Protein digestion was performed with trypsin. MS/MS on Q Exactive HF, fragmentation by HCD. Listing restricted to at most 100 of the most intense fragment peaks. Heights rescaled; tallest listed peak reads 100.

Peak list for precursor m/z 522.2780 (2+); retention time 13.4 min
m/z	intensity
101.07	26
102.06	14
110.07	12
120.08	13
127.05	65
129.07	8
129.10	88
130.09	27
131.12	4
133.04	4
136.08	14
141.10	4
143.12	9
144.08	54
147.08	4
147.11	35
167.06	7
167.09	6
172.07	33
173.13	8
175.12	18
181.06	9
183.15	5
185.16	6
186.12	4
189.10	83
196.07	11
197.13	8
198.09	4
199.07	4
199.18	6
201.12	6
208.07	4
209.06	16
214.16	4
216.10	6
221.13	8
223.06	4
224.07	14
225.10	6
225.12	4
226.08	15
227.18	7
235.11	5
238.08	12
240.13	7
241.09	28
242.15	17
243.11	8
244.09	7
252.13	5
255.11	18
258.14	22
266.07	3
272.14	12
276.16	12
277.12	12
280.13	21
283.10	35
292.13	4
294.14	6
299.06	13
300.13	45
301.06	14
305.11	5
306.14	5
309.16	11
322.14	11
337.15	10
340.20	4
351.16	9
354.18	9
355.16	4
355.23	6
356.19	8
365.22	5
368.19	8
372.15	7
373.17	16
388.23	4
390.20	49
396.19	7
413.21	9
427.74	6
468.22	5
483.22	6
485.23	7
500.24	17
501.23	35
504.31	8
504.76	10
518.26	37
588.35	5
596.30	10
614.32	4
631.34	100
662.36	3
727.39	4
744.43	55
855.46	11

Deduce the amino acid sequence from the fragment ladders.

The precursor is at m/z 522.2780, its charge is 2+, and its neutral mass is 1042.541 Da.

The y-ion series, read from the C-terminus, with a start of 19.018 (water plus a proton):
y1 147.11: +128.09 = K
y2 276.16: +129.05 = E
y3 390.20: +114.04 = N
y4 518.26: +128.06 = Q
y5 631.34: +113.08 = L/I
y6 744.43: +113.09 = L/I
Difference between MH+ and the last y ion: 299.12 = a gap, not read here

b ladder, starting at 1.007 for a proton, read from the N-terminus:
b1 172.07: +171.06 = N with the terminal +57.02
b2 300.13: +128.06 = Q
b3 413.21: +113.08 = L/I

This spectrum was matched to (cam)-NQILQNEK, which has a computed mass of 1042.541 Da. Caveat: nothing in these steps tells L from I.

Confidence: 90%
Ion assignments: 147.11: y1, 276.16: y2, 390.20: y3, 518.26: y4, 631.34: y5, 744.43: y6, 172.07: b1, 300.13: b2, 413.21: b3, 129.10: y1-H2O, 130.09: y1-NH3, 258.14: y2-H2O, 373.17: y3-NH3, 500.24: y4-H2O, 501.23: y4-NH3, 614.32: y5-NH3, 855.46: y7-NH3, 427.74: y7-H2O 2+, 283.10: b2-NH3, 396.19: b3-NH3, 144.08: a1, 272.14: a2, 199.18: IL-CO internal, 214.16: QI-CO internal, 216.10: NE-CO internal, 226.08: NE-H2O internal, 227.18: IL internal, 242.15: QI internal, 243.11: QN internal, 244.09: NE internal, 355.23: QIL internal, 356.19: LQN internal, 372.15: QNE internal, 485.23: LQNE internal, 101.07: immonium Q, 102.06: immonium E